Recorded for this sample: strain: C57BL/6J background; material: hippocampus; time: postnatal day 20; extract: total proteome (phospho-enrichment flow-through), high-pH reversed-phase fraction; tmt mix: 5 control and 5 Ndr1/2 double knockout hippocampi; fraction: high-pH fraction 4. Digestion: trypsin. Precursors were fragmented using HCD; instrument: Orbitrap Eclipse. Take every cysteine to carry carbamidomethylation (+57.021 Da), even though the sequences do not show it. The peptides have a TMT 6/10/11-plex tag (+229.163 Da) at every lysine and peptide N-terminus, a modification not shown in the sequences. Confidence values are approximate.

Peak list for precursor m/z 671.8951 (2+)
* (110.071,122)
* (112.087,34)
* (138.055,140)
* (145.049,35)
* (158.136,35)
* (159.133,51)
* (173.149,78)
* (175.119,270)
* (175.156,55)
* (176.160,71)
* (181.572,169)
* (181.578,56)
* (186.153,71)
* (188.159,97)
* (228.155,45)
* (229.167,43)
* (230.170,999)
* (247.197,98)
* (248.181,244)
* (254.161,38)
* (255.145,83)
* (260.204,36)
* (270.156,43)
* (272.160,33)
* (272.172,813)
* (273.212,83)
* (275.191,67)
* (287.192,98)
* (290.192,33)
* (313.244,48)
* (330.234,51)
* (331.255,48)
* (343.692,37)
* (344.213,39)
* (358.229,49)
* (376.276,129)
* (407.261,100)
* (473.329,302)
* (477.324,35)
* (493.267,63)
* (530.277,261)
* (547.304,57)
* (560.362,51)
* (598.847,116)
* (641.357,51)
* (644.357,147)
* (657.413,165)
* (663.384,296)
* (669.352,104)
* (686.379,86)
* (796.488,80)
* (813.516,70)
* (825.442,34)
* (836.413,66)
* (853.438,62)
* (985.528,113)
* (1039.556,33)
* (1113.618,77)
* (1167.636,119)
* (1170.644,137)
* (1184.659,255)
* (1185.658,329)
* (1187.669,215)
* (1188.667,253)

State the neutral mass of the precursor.
1341.776 Da, where the mass equals 2 times (m/z − 1.00728).

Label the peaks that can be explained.
376.276: y1; 473.329: y2; 560.362: y3; 657.413: y4; 813.516: y5; 407.261: y5 2+; 287.192: b1; 358.229: b2; 530.277: b4; 686.379: b5; 343.692: b5 2+; 796.488: y5-NH3; 669.352: b5-NH3; 853.438: b7-NH3; 330.234: a2; 663.384: precursor-NH3 2+; 112.087: Imm-R-NH3; 230.170: intact tag

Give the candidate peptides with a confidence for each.
GAGDRPSPK
Chance of being right: 0.99

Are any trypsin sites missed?
Count: 0.